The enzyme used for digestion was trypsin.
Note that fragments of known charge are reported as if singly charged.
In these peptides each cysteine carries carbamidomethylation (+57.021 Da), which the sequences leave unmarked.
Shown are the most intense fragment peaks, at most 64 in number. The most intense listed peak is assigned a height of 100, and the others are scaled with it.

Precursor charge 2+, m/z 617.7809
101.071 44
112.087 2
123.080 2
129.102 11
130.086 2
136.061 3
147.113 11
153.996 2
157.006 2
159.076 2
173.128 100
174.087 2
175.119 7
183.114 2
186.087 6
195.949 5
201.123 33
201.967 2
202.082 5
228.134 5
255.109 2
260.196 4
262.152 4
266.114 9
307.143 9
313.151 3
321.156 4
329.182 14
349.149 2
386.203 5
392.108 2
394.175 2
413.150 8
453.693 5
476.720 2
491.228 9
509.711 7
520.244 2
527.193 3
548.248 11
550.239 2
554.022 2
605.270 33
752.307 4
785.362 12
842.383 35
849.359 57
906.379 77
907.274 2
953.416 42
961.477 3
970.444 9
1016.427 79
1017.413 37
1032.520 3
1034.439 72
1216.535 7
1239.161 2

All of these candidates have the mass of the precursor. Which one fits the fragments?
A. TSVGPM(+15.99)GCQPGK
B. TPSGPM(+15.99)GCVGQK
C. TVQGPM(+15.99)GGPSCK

Candidate C: TVQGPM(+15.99)GGPSCK. A count of matched b and y ions gives 1 for A, 1 for B and 14 for C.

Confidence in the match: almost certain, 99%
Ions assigned:
- 147.113: y1
- 307.143: y2
- 394.175: y3
- 491.228: y4
- 548.248: y5
- 605.270: y6
- 752.307: y7
- 849.359: y8
- 906.379: y9
- 453.693: y9²⁺
- 1034.439: y10
- 201.123: b2
- 329.182: b3
- 386.203: b4
- 129.102: y1-H2O
- 130.086: y1-NH3
- 785.362: y8-CH4SO
- 842.383: y9-CH4SO
- 970.444: y10-CH4SO
- 1016.427: y10-H2O
- 1017.413: y10-NH3
- 183.114: b2-H2O
- 173.128: a2
- 186.087: int. QG
- 228.134: int. VQ
- 101.071: imm(Q)